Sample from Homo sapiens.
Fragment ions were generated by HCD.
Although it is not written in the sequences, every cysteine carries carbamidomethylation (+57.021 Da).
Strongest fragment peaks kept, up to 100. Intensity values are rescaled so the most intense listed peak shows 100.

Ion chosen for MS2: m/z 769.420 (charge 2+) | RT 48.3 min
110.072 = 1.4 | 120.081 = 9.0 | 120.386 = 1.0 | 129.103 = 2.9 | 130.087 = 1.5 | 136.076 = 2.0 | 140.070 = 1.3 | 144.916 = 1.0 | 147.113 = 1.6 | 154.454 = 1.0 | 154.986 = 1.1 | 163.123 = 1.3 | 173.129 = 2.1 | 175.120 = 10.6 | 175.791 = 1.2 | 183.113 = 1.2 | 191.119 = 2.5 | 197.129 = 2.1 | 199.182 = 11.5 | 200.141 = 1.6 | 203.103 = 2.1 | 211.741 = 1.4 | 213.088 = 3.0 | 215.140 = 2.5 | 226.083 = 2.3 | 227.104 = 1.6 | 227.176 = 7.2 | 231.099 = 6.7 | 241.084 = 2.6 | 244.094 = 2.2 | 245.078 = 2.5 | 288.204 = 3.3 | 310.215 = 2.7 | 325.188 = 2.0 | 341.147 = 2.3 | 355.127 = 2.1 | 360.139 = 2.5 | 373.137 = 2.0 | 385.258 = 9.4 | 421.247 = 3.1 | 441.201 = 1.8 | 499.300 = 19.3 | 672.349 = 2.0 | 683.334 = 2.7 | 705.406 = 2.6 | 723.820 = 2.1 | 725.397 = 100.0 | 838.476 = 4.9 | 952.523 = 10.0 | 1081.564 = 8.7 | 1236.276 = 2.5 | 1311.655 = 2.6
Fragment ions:
175.120	y1
288.204	y2
385.258	y3
499.300	y4
725.397	y6
838.476	y7
952.523	y8
1081.564	y9
1311.655	y11
227.176	b2
310.215	b3-H2O
199.182	a2
197.129	int. LT-H2O
203.103	int. TE-CO
213.088	int. TE-H2O
215.140	int. LT
226.083	int. EN-H2O
227.104	int. PE
231.099	int. TE
244.094	int. EN
325.188	int. NIP
341.147	int. PEN
355.127	int. EEN-H2O
360.139	int. TEE
373.137	int. EEN
Likeliest peptide: LLTEENIPENPLR [almost certain, 99%]
Formula: C67H112N18O23
Monoisotopic mass: 1536.8148 Da
Bond coverage: 9 of 12
Protein match: Signal transducer and activator of transcription 2 (STAT2, P52630)
Residues: 650-662
Order not shown by the fragments: T3-E4, P8-E9